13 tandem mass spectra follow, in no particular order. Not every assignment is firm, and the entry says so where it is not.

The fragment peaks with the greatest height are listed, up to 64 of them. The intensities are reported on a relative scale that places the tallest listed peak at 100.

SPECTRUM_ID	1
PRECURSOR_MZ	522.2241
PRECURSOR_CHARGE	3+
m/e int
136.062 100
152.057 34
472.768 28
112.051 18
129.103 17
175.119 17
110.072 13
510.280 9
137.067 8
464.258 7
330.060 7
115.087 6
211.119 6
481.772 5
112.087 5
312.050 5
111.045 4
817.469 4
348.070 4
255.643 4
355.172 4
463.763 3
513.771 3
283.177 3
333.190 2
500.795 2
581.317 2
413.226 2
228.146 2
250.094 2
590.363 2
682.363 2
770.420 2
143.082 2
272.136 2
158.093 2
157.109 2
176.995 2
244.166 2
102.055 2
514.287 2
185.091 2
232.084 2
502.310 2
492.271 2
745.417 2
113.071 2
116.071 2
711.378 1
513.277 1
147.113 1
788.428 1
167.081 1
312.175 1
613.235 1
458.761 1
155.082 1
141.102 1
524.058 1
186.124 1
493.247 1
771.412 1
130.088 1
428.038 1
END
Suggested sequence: STAHS(ph)M(ox)ATTAPTHR (prob. 0.45); S(ph)TAHSM(ox)ATTAPTHR (prob. 0.25); ST(ph)AHSM(ox)ATTAPTHR (prob. 0.20); STAHSM(ox)AT(ph)TAPTHR (prob. 0.10)
Positional isomers that this scan does not fully resolve.
Peak labels, taking the likeliest candidate: 110.072 immonium H; 112.087 immonium R-NH3; 157.109 y1-H2O; 158.093 y1-NH3; 175.119 y1; 255.643 y4++; 312.175 y2; 413.226 y3; 492.271 y4-H2O; 493.247 y4-NH3; 510.280 y4; 581.317 y5; 613.235 b6-H3PO4; 682.363 y6

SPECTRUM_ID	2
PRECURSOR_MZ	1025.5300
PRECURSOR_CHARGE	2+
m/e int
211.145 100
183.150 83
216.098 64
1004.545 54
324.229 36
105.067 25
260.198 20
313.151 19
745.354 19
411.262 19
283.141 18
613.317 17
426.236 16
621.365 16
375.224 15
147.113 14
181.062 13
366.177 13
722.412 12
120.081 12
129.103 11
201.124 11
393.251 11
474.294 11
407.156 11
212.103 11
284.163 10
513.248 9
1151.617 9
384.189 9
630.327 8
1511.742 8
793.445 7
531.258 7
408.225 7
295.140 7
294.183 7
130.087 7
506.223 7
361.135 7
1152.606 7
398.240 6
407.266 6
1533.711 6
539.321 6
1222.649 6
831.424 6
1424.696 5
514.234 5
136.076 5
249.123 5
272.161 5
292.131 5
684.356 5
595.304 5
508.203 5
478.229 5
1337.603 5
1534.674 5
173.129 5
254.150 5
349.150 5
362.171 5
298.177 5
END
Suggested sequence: SQPLLSSDAFPNATFVDLK (prob. 0.99)
Peak labels: 120.081 immonium F; 129.103 y1-H2O; 130.087 y1-NH3; 147.113 y1; 216.098 b2; 260.198 y2; 283.141 PNA internal; 295.140 b3-H2O; 313.151 b3; 324.229 PLL internal; 361.135 SSDA internal; 362.171 FVD internal; 375.224 y3; 384.189 PNAT internal; 398.240 a4; 408.225 b4-H2O; 411.262 PLLS internal; 426.236 b4; 474.294 y4; 531.258 PNATF internal; 539.321 b5; 613.317 PLLSSD internal; 621.365 y5; 630.327 PNATFV internal; 722.412 y6; 793.445 y7; 1004.545 y9; 1151.617 y10; 1222.649 y11; 1424.696 y13; 1511.742 y14

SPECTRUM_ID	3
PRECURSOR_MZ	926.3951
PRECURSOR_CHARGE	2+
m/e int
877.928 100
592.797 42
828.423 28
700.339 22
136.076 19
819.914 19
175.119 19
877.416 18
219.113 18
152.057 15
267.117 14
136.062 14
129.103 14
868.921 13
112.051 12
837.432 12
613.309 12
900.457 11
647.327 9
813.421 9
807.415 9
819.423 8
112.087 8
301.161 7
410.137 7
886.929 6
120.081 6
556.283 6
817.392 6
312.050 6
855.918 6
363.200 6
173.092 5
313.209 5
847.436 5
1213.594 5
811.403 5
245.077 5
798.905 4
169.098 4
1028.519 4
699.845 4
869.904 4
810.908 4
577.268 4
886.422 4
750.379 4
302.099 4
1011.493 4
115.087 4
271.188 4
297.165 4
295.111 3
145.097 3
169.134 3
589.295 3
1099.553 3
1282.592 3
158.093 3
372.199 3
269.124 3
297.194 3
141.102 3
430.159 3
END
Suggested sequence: RRS(ph)S(ph)LMNPVGASSSSR (prob. 0.45); RRSSLMNPVGAS(ph)SSS(ph)R (prob. 0.05); RRSSLMNPVGASS(ph)SS(ph)R (prob. 0.05)
Positional isomers that this scan does not fully resolve.
Peak labels, taking the likeliest candidate: 112.087 immonium R-NH3; 158.093 y1-NH3; 175.119 y1; 313.209 b2; 577.268 y6-NH3; 750.379 y8; 847.436 y9; 877.416 precursor-H3PO4++

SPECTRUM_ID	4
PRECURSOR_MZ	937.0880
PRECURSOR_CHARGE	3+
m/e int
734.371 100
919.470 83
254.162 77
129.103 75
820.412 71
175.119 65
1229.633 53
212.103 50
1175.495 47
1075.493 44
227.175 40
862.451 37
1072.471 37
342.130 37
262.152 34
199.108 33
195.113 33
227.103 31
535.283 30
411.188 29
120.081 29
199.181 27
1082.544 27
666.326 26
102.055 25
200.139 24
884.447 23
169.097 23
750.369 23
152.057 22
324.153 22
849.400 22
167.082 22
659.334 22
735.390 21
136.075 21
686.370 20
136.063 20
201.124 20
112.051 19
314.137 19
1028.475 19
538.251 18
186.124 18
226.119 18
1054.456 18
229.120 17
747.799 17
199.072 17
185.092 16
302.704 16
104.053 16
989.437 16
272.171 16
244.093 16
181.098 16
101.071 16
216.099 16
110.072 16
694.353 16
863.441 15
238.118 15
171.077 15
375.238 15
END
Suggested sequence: RPSGGSMMGQT(ph)PPESPNVGPVMGTTTR (prob. 0.75); RPSGGS(ph)MMGQTPPESPNVGPVMGTTTR (prob. 0.05)
Positional isomers that this scan does not fully resolve.
Peak labels, taking the likeliest candidate: 101.071 immonium Q; 102.055 immonium E; 104.053 immonium M; 175.119 y1; 254.162 b2; 314.137 PES internal; 411.188 PPES internal; 535.283 y5; 666.326 y6; 820.412 y16++; 862.451 y8; 919.470 y9; 989.437 b10; 1072.471 b21++; 1229.633 y12

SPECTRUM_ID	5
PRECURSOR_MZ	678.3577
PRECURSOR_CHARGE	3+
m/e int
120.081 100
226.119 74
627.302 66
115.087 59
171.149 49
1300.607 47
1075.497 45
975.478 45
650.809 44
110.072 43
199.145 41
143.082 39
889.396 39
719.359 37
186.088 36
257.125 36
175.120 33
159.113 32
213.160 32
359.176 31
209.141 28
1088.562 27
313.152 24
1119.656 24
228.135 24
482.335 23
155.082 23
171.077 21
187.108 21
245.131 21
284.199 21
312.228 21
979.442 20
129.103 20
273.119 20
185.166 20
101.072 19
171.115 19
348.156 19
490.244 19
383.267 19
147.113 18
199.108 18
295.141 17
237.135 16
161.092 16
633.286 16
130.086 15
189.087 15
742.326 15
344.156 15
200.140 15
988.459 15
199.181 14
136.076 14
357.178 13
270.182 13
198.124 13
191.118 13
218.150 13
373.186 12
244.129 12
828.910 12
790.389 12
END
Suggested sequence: VSSSIMLNILGGAAPNSHHK (prob. 0.90)
Peak labels: 110.072 immonium H; 129.103 y1-H2O; 130.086 y1-NH3; 147.113 y1; 159.113 a2; 187.108 b2; 719.359 y6; 790.389 y7; 975.478 y10; 1088.562 y11

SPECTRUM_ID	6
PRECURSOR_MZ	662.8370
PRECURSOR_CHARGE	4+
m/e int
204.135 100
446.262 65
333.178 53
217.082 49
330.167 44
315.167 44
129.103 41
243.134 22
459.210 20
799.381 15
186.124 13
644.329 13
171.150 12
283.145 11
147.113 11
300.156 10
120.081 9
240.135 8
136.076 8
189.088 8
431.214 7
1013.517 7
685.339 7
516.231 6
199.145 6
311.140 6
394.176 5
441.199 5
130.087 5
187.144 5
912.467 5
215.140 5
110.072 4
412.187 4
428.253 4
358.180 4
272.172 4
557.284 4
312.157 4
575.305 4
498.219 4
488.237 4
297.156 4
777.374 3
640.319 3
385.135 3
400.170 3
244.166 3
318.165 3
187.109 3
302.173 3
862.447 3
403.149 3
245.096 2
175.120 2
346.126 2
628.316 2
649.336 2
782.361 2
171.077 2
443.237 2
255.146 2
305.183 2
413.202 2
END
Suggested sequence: VVEKPTSQNLGPHDFHNVQC(cam)TIK (prob. 0.60)
Peak labels: 110.072 immonium H; 120.081 immonium F; 129.103 y1-H2O; 130.087 y1-NH3; 147.113 y1; 171.150 a2; 199.145 b2; 649.336 y5; 862.447 y7

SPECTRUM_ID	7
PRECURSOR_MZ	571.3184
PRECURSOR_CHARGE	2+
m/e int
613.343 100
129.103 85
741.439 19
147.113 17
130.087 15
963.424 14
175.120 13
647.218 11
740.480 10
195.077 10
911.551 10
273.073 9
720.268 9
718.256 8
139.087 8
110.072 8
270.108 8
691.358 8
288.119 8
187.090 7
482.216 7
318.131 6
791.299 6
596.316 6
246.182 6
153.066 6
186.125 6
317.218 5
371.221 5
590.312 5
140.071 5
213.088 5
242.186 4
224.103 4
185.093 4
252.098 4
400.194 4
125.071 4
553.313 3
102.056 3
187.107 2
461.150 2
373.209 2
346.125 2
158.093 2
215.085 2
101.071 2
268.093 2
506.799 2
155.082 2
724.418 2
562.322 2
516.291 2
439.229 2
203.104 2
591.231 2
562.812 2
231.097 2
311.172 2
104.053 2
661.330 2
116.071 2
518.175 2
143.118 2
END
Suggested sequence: ETGLKPVNQR (prob. 0.99)
Peak labels: 101.071 immonium Q; 102.056 a1; 158.093 y1-NH3; 175.120 y1; 203.104 a2; 213.088 b2-H2O; 231.097 b2; 270.108 b3-H2O; 288.119 b3; 311.172 PVN internal; 371.221 y6++; 400.194 y3-NH3; 439.229 PVNQ internal; 506.799 y9++; 516.291 y4; 562.322 precursor-H2O++; 562.812 precursor-NH3++; 596.316 y5-NH3; 613.343 y5; 724.418 y6-NH3; 741.439 y6; 911.551 y8

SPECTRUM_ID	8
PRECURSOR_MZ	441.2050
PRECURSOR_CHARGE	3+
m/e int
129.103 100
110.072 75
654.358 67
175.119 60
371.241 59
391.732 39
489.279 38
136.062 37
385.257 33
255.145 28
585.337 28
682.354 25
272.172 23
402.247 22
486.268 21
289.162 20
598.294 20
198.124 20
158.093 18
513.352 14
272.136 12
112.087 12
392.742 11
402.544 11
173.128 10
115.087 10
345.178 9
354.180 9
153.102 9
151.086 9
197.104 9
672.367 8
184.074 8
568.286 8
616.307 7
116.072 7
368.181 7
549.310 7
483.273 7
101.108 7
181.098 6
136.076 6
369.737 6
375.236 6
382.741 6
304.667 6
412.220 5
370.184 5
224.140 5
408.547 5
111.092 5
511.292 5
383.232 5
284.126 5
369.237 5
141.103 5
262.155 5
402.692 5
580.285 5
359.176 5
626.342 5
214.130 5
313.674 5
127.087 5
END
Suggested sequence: GRSS(ph)IDHSIGGR (prob. 0.60); GRS(ph)SIDHSIGGR (prob. 0.40)
Positional isomers that this scan does not fully resolve.
Peak labels, taking the likeliest candidate: 110.072 immonium H; 112.087 immonium R-NH3; 151.086 b3++; 158.093 y1-NH3; 175.119 y1; 197.104 b2-NH3; 214.130 b2; 272.136 y3-NH3; 289.162 y3; 304.667 y6-H2O++; 313.674 y6++; 368.181 b7-H3PO4++; 370.184 b4-H3PO4; 402.247 y4; 408.547 precursor-H3PO4+++; 483.273 b5-H3PO4; 489.279 y5; 598.294 b6-H3PO4; 626.342 y6

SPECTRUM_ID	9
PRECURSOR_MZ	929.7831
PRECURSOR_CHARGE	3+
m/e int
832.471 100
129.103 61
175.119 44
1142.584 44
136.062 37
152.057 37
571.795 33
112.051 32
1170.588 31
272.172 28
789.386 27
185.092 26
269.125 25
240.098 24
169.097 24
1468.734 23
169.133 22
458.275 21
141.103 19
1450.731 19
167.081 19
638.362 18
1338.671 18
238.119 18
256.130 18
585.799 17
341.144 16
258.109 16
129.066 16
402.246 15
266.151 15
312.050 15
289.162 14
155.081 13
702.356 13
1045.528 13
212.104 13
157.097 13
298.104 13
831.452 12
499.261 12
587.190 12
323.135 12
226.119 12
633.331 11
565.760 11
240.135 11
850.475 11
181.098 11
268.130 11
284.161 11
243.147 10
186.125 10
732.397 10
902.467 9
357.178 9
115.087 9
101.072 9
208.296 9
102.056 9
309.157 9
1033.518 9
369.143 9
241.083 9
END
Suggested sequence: EQT(ph)PSVVGAGAGGKPGTAPPSEVGGSTVGR (prob. 0.45); EQTPS(ph)VVGAGAGGKPGTAPPSEVGGSTVGR (prob. 0.45)
Positional isomers that this scan does not fully resolve.
Peak labels, taking the likeliest candidate: 101.072 immonium Q; 102.056 a1; 175.119 y1; 238.119 PGT-H2O internal; 240.098 b2-H2O; 241.083 b2-NH3; 243.147 GGK internal; 256.130 PGT internal; 258.109 b2; 266.151 APP internal; 284.161 PSV internal; 341.144 b3-H3PO4; 571.795 y12++; 633.331 y7; 732.397 y8; 1045.528 y11; 1142.584 y12; 1450.731 y16-H2O; 1468.734 y16

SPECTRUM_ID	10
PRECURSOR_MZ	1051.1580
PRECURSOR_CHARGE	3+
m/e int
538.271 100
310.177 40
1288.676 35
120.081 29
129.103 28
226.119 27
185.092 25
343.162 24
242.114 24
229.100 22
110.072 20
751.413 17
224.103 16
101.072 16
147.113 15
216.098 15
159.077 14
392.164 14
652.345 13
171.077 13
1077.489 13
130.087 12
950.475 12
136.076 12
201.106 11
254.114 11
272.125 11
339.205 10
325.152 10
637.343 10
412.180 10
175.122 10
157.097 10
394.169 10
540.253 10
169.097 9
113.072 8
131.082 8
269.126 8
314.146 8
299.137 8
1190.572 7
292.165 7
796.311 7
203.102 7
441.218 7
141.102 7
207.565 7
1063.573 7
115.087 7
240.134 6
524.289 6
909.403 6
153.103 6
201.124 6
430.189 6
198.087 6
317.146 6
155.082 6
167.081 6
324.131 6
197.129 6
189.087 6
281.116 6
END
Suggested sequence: ASTTSQLS(ph)VDLEDEHGIPQIGQQVPMYK (prob. 0.50); AST(ph)TSQLSVDLEDEHGIPQIGQQVPMYK (prob. 0.15); ASTTS(ph)QLSVDLEDEHGIPQIGQQVPMYK (prob. 0.15); ASTT(ph)SQLSVDLEDEHGIPQIGQQVPMYK (prob. 0.05)
Positional isomers that this scan does not fully resolve.
Peak labels, taking the likeliest candidate: 101.072 immonium Q; 110.072 immonium H; 129.103 y1-H2O; 130.087 y1-NH3; 131.082 a2; 136.076 immonium Y; 147.113 y1; 159.077 b2; 242.114 b3-H2O; 292.165 y2-H2O; 299.137 TSQ-H2O internal; 310.177 y2; 314.146 GQQ internal; 317.146 TSQ internal; 324.131 EHG internal; 339.205 IPQ internal; 343.162 b4-H2O; 392.164 PMY internal; 441.218 y3; 538.271 y4; 637.343 y5; 652.345 PQIGQQ internal; 950.475 y8; 1063.573 y9; 1288.676 y11

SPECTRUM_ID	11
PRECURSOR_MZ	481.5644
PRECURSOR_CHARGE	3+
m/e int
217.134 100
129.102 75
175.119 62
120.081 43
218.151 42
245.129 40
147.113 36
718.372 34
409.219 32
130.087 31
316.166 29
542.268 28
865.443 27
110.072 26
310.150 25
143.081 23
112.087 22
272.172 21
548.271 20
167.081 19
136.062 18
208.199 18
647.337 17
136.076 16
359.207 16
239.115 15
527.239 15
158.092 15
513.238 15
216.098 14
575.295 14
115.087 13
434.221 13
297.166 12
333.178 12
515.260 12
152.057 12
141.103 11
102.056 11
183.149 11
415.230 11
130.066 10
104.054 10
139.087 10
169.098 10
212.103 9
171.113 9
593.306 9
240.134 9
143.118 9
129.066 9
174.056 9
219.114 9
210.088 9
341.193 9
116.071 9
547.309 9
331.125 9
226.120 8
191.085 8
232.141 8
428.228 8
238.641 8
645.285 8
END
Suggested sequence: THAVPSPLNS(ph)PSR (prob. 0.98)
Peak labels: 110.072 immonium H; 112.087 immonium R-NH3; 158.092 y1-NH3; 175.119 y1; 239.115 b2; 245.129 y2-NH3; 310.150 b3; 341.193 y3-H2O; 359.207 y3; 409.219 b4; 428.228 y4-H3PO4; 542.268 y5-H3PO4; 575.295 b6-H2O; 593.306 b6

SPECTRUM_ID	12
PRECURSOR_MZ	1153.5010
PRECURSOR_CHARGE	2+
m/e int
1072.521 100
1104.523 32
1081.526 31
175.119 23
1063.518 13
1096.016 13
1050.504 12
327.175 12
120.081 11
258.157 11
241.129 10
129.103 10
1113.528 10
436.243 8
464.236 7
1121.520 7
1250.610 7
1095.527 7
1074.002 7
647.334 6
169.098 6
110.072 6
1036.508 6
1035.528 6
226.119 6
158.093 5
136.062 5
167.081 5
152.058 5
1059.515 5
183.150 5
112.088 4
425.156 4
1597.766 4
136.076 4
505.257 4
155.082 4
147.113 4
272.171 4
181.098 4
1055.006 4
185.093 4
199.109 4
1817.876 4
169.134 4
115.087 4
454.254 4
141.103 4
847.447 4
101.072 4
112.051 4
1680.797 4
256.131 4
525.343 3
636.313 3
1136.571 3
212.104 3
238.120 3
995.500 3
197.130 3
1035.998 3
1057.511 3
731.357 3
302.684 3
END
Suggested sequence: TRS(ph)HM(ox)AFENTSTSIAAAQMR (prob. 0.95)
Peak labels: 101.072 immonium Q; 110.072 immonium H; 112.088 immonium R-NH3; 120.081 immonium F; 158.093 y1-NH3; 175.119 y1; 241.129 b2-NH3; 258.157 b2; 327.175 b3-H3PO4; 425.156 b3; 464.236 b4-H3PO4; 505.257 y4; 647.334 y6; 847.447 y8; 1035.528 y10; 1104.523 precursor-H3PO4++; 1136.571 y11; 1250.610 y12; 1597.766 y15; 1680.797 y16-CH4SO

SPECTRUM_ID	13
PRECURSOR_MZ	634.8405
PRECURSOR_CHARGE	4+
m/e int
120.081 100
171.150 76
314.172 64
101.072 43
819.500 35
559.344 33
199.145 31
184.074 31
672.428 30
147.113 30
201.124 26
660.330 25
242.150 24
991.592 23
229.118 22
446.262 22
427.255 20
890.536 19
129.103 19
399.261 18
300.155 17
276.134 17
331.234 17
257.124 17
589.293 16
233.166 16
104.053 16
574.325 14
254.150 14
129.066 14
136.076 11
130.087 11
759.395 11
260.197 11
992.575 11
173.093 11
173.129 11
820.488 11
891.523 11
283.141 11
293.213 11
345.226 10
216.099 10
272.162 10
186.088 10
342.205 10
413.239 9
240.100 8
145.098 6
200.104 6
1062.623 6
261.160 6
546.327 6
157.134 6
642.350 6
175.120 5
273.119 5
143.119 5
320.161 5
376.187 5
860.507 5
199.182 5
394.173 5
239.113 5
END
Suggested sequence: VVDIFQSQGMIQQATAFLLDALK (prob. 0.99)
Peak labels: 101.072 immonium Q; 104.053 immonium M; 120.081 immonium F; 129.103 y1-H2O; 130.087 y1-NH3; 145.098 AT-CO internal; 147.113 y1; 171.150 a2; 173.093 AT internal; 186.088 QG internal; 199.145 b2; 200.104 QA internal; 201.124 DI-CO internal; 216.099 QS internal; 229.118 DI internal; 233.166 IF-CO internal; 242.150 IQ internal; 257.124 QQ internal; 260.197 y2; 261.160 IF internal; 273.119 SQG internal; 276.134 FQ internal; 300.155 LDA internal; 314.172 b3; 320.161 TAF internal; 331.234 y3; 342.205 LLD internal; 376.187 DIF internal; 399.261 a4; 413.239 LLDA internal; 427.255 b4; 446.262 y4; 546.327 a5; 559.344 y5; 574.325 b5; 672.428 y6; 819.500 y7; 890.536 y8; 991.592 y9; 1062.623 y10

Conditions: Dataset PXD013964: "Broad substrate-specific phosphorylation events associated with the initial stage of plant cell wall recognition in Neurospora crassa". Sample organism: Neurospora crassa. The peptides come from proteins digested with trypsin. MS instrument: Q Exactive.